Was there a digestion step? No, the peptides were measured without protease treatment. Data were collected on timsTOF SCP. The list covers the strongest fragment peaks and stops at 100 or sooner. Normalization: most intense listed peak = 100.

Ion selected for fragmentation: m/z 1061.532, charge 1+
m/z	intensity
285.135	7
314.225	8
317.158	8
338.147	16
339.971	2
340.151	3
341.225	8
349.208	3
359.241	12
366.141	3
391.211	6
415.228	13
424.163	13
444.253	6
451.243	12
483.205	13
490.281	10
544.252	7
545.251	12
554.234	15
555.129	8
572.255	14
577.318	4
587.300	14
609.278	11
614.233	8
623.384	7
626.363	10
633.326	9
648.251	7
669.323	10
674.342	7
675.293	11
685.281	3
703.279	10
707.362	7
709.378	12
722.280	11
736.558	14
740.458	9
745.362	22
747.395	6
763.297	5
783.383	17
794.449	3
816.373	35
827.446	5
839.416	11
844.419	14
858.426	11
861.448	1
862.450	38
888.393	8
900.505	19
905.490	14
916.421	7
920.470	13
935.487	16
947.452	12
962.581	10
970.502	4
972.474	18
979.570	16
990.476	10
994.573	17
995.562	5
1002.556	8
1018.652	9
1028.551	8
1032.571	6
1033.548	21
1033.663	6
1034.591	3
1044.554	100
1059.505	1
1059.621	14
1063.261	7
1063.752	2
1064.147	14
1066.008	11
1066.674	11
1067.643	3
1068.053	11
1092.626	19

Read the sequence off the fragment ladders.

Precursor neutral mass is 1060.525 Da (m/z 1061.532, charge state 1+).

y series, C-terminal residue first, counted from water plus a proton (19.018):
y? 359.241: +340.223 = a gap that this step does not resolve
y? 490.281: +131.040 = M
y? 577.318: +87.037 = S
y? 861.448: +284.130 = a gap that could be F + H
y? 990.476: +129.028 = E
Step from the last y ion to MH+: 71.06 = A

Reading from the N-terminal end, the b series starts at a proton (1.007):
b? 338.147: +337.140 = a gap that this step does not resolve
b? 572.255: +234.108 = a gap that could be A + Y, or F + S, or H + P
b? 703.279: +131.024 = M
b? 816.373: +113.094 = L/I
b? 972.474: +156.101 = R
The gap from the last b ion to the whole peptide (MH+, less water) is 71.05, which corresponds to A

From b 338.147, y 861.448 and the neutral mass: 137.06 = H
From b 338.147, y 577.318 and the neutral mass: 147.07 = F

We match the spectrum to AEHFSMIRA, calculated mass 1060.512 Da. The mass differences alone cannot distinguish L from I.

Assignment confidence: 99%
Peak assignments:
338.147	b3
341.225	y3-H2O
359.241	y3
490.281	y4
544.252	a5
554.234	b5-H2O
572.255	b5
577.318	y5
675.293	a6
685.281	b6-H2O
703.279	b6
707.362	y6-NH3
816.373	b7
844.419	y7-NH3
861.448	y7
972.474	b8
990.476	y8